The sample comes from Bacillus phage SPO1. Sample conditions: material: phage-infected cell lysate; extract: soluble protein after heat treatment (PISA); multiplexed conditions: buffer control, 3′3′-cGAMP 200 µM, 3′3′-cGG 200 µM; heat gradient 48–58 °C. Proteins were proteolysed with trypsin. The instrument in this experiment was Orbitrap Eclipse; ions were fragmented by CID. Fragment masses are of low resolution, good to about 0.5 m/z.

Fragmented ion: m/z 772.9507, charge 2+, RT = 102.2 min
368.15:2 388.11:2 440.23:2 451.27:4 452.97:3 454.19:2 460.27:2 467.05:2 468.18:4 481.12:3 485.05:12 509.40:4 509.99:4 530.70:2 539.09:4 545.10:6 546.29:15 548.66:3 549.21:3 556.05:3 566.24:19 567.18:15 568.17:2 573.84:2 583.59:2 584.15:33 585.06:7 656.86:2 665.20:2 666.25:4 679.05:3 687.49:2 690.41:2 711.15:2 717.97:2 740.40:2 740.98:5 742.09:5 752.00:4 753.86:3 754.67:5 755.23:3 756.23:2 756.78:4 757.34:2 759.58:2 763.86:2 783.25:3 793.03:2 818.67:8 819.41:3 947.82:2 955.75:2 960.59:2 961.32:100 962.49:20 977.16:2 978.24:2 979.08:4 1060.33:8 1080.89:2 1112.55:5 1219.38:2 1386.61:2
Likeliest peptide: VNLSAVPANIDK[+304.2071], 0.99
Calculated mass: 1543.8894 Da
Share of listed intensity explained: 58%
Measured neutral mass: 1543.887 Da
Fragment annotation:
  451.27 y1+
  467.05 b5-H2O+
  468.18 b5-NH3+
  481.12 y6++
  485.05 b5+
  530.70 y7++
  549.21 y2-NH3+
  566.24 y2+ or y8++
  584.15 b6+
  585.06 b6+ isotope
  666.25 y10++
  679.05 y3+
  961.32 y6+
  962.49 y6+ isotope
  1060.33 y7+